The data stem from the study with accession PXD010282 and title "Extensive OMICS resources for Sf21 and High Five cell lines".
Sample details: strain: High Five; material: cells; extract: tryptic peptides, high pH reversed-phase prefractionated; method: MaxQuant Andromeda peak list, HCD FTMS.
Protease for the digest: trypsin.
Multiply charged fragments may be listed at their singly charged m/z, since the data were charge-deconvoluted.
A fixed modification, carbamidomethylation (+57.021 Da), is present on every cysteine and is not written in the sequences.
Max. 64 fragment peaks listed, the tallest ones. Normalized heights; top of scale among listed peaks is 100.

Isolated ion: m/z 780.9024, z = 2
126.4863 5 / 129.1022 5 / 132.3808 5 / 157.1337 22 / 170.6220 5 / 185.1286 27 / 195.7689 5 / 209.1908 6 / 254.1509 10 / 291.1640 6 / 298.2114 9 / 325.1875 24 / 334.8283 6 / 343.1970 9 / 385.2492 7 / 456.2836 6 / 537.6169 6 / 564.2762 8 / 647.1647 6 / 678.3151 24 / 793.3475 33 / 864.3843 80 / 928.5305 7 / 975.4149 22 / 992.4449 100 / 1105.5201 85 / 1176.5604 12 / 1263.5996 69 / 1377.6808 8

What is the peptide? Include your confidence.
AILSALQADNSSQSR
Match probability: 0.99

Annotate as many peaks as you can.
{"564.2762": "y5", "678.3151": "y6", "793.3475": "y7", "864.3843": "y8", "992.4449": "y9", "1105.5201": "y10", "1176.5604": "y11", "1263.5996": "y12", "185.1286": "b2", "298.2114": "b3", "385.2492": "b4", "456.2836": "b5", "975.4149": "y9-NH3", "157.1337": "a2"}

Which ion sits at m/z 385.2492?
mz=385.2492; ion=b4; description=the first 4 residues (AILS), charge 1+

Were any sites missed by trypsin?
It has none.